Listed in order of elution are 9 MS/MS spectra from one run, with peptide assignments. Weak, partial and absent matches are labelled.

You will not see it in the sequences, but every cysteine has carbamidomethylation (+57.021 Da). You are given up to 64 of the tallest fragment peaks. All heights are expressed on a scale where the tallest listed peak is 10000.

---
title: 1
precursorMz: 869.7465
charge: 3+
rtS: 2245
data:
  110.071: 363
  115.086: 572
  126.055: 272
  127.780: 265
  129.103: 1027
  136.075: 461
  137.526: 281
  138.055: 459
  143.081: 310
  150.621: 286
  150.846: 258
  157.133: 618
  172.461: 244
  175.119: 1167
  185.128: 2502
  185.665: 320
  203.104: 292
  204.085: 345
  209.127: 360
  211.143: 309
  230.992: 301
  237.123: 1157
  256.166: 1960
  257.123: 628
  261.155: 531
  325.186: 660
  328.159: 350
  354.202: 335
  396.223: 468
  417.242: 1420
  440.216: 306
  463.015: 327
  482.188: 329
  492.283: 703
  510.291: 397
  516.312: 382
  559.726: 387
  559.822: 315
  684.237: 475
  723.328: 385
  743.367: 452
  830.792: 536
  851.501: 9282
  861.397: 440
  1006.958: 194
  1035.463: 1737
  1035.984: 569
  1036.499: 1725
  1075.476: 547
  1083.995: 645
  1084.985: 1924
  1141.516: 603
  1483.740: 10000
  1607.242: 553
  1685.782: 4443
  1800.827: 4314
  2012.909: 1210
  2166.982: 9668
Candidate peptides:
1. ALAANPGPDDSDYRQPYNPNLYR (confidence 0.90)
Formula: C114H167N33O38 | Calculated monoisotopic mass: 2606.2150 Da | Protein: Endocuticle structural glycoprotein SgAbd-2 isoform X1 (727392, A0A7M7G2X8)
Annotation: 1483.740 y11, 2166.982 y18, 1800.827 y14, 185.128 b2, 256.166 b3, 1035.463 y17^2, 2012.909 y16, 175.119 y1, 325.186 PNL internal, 1083.995 y18^2, 257.123 AAN internal, 157.133 a2, 115.086 AA-28 internal, 1075.476 y18-17^2, 136.075 Y immonium, 482.188 PGPDD internal, 143.081 AA internal, 1006.958 y16^2

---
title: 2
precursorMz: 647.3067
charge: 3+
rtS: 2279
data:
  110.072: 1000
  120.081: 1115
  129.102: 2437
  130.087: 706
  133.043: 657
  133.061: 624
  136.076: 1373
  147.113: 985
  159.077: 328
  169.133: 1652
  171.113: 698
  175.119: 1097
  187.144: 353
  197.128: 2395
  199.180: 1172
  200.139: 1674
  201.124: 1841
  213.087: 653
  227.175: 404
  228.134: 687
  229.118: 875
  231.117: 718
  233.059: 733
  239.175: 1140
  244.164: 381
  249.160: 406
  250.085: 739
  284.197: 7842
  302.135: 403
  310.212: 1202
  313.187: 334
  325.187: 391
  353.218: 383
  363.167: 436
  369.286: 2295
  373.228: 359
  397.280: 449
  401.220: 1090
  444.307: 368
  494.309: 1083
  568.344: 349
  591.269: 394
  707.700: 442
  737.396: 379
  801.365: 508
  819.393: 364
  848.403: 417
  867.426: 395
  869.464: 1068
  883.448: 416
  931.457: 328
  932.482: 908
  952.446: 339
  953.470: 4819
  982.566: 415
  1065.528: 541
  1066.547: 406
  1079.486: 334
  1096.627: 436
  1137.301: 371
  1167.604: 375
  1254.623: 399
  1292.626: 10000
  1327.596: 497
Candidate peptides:
1. [-17.0265]-QLVSDCSTISEENPHLK (confidence 0.90)
Formula: C81H130N22O31S | Calculated monoisotopic mass: 1938.8993 Da | Protein: Odorant binding protein 14 precursor (Obp14, A0A8U0WQC3)
Annotation: 953.470 y8, 129.102 y1-18, 197.128 a2, 494.309 y4, 110.072 H immonium, 147.113 y1, 130.087 y1-17, 133.043 C(cam) immonium, 1066.547 y9, 1254.623 y11, 737.396 y6, 1167.604 y10

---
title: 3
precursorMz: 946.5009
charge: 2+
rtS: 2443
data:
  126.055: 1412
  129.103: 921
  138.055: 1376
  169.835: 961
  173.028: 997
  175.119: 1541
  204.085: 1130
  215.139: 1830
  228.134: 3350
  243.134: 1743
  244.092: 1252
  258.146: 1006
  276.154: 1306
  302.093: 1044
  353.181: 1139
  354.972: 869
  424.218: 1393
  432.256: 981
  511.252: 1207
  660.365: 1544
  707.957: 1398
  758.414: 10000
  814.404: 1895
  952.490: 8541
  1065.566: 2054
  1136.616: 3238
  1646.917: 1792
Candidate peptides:
1. LNVDGGSIALGHPLAASGSR (confidence 0.90)
Formula: C80H134N26O27 | Calculated monoisotopic mass: 1890.9912 Da | Protein: 3-ketoacyl-CoA thiolase, mitochondrial (408291, A0A7M7R2I6)
Annotation: 758.414 y8, 952.490 y10, 228.134 b2, 1136.616 y12, 1065.566 y11, 660.365 y14-17^2, 175.119 y1, 424.218 b4-18, 258.146 GSI internal

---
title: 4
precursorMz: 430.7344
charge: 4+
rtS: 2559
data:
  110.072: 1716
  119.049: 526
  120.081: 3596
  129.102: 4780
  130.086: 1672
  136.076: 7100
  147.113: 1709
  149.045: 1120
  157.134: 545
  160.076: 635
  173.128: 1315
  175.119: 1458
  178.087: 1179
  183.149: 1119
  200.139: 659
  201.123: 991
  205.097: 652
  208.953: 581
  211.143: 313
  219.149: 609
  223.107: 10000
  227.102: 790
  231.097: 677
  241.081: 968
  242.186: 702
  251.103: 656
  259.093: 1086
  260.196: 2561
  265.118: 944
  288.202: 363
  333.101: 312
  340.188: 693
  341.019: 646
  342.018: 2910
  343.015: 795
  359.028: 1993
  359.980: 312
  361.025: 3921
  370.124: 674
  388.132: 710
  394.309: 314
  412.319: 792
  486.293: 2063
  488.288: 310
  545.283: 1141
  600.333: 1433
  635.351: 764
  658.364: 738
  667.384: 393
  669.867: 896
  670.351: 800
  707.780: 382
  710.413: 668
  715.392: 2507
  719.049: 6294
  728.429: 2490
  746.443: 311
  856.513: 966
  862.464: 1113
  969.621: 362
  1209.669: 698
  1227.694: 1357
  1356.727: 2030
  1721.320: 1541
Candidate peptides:
1. ISYEEELKKNPELK (confidence 0.99)
Formula: C77H126N18O26 | Calculated monoisotopic mass: 1718.9091 Da | Protein: Uncharacterized protein LOC413056 (LOC413056, A0A7M7MY60)
Annotation: 136.076 Y immonium, 129.102 y1-18, 260.196 y2, 728.429 y6, 486.293 y4, 1356.727 y11, 147.113 y1, 130.086 y1-17, 600.333 y5, 1227.694 y10, 173.128 a2, 201.123 b2, 669.867 y11-18^2, 670.351 y11-17^2, 388.132 EEE internal, 242.186 y2-18, 1209.669 y10-18, 340.188 PEL internal, 370.124 EEE-18 internal, 710.413 y6-18

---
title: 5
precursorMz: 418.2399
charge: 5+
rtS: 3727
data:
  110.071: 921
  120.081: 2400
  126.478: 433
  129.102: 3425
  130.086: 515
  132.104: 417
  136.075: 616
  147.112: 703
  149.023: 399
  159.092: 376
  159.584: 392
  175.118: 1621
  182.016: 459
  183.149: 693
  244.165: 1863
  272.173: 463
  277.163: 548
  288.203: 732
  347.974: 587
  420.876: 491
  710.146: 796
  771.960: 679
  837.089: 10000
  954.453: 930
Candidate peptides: no peptide assigned

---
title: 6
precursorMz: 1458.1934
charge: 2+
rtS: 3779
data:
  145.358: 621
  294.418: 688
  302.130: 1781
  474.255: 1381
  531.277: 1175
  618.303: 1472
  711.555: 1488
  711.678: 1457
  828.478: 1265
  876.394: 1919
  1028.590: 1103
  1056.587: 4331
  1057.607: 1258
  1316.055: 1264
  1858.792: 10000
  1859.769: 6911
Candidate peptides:
1. KTLGISLDEVPEEEEIQEEESGPTEK (confidence 0.60)
Annotation: 1859.769 y16, 1056.587 b10, 876.394 y8, 618.303 y6, 474.255 y4, 828.478 b8, 531.277 y5, 1028.590 a10

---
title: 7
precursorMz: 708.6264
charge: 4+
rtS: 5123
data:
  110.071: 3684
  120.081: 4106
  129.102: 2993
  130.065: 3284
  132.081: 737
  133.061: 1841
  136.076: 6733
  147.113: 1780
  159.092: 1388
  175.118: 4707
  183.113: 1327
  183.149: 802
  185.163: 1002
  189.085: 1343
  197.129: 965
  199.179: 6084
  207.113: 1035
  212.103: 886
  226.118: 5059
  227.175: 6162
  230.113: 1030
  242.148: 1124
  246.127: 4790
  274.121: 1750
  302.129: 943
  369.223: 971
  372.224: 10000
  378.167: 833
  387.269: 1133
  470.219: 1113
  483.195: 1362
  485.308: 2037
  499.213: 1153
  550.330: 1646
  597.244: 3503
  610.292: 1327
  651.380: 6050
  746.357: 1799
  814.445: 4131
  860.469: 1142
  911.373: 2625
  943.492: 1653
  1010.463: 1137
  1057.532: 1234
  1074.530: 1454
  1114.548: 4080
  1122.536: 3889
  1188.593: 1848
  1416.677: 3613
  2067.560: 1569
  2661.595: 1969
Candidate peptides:
1. CICLLDHPIPNTADALSTQIIIPQK (confidence 0.90)
Formula: C124H207N33O38S2 | Calculated monoisotopic mass: 2830.4721 Da | Protein: Rab GDP dissociation inhibitor (411765, A0A7M7R9B8)
Annotation: 372.224 y3, 246.127 a2, 1122.536 b9, 110.071 H immonium, 1416.677 b12-18, 129.102 y1-18, 485.308 y4, 147.113 y1, 274.121 b2, 499.213 PNTAD internal

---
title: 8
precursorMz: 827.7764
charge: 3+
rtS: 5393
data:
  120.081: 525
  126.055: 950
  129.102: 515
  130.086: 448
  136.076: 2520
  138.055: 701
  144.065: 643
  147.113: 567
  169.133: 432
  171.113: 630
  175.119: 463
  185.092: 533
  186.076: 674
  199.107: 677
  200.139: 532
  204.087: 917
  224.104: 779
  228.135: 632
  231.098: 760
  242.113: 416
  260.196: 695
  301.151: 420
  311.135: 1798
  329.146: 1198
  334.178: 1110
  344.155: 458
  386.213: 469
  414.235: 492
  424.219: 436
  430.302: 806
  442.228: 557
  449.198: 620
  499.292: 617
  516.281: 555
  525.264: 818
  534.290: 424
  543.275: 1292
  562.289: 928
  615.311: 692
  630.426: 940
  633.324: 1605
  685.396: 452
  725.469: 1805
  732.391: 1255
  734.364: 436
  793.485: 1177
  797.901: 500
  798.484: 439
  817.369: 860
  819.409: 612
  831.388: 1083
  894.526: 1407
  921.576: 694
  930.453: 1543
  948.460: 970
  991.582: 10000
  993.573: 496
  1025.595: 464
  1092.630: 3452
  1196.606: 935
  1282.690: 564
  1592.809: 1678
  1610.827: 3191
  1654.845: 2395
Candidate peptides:
1. LGYLDDATVPSGSITPTYSLAVLK (confidence 0.98)
Formula: C113H181N25O37 | Calculated monoisotopic mass: 2480.3050 Da
Annotation: 991.582 y9, 1092.630 y10, 136.076 Y immonium, 633.324 PTYSLA internal, 930.453 b9-18, 894.526 y8, 543.275 PSGSIT internal, 329.146 PSGS internal, 793.485 y7, 334.178 b3, 831.388 b8-18, 948.460 b9, 630.426 y6, 562.289 b5, 430.302 y4, 224.104 PSG-18 internal, 260.196 y2, 199.107 TP internal, 171.113 b2, 147.113 y1, 442.228 PSGSI internal, 185.092 PS internal, 129.102 y1-18, 130.086 y1-17, 534.290 a5, 242.113 PSG internal

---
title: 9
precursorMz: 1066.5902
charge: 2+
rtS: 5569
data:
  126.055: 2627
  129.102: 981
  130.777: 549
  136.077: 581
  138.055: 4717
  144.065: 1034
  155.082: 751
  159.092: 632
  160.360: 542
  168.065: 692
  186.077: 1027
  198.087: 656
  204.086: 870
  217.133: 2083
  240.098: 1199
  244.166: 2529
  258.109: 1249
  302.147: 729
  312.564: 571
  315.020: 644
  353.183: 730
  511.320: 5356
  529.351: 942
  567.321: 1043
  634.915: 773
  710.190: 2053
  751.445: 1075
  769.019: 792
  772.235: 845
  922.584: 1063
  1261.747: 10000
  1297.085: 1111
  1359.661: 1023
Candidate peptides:
1. EQIGPFAQPDIIQLAPGLPK (confidence 0.60)
Annotation: 1261.747 y12, 511.320 y5, 244.166 y2, 258.109 b2, 240.098 b2-18, 129.102 y1-18, 155.082 GP internal, 353.183 b3-18

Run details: Sample organism: Apis mellifera. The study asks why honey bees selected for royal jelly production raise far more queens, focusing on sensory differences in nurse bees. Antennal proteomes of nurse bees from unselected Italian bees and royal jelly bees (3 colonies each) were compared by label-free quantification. The digesting enzyme was trypsin. Instrument of acquisition: Q Exactive.